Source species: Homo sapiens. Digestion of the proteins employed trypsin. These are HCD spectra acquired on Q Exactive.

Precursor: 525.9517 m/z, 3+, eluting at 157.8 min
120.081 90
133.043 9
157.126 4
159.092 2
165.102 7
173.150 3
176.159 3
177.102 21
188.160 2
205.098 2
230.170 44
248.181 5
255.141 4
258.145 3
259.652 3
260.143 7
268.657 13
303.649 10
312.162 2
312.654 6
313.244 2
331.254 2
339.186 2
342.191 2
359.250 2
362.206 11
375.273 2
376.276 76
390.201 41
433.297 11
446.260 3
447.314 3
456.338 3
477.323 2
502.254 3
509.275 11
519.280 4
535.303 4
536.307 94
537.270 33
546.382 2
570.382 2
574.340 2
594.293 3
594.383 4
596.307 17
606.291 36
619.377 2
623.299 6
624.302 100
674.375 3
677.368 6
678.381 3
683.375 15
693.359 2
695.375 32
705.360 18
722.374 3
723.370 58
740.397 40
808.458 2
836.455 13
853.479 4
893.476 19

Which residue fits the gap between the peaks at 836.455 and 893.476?
Observed 57.021, residue mass 57.021, matched to glycine (G).

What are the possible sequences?
[TMT6plex]-C[Carbamidomethyl]FSVLGFC[Carbamidomethyl]K[TMT6plex] - 99%

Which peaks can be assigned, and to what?
imm F: 120.081
imm C(cam): 133.043
int(GF-CO): 177.102
int(GF): 205.098
intact tag: 230.170
y2-NH3^2+: 260.143
y2^2+: 268.657
y3^2+: 342.191
y1-NH3: 359.250
a1: 362.206
y1: 376.276
b1: 390.201
a2: 509.275
y2-NH3: 519.280
y2: 536.307
b2: 537.270
a3: 596.307
b3-H2O: 606.291
b3: 624.302
y3: 683.375
a4: 695.375
b4-H2O: 705.360
b4: 723.370
y4: 740.397
a5: 808.458
b5: 836.455
y5: 853.479
b6: 893.476

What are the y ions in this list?
y1, y2, y3, y4 and y5.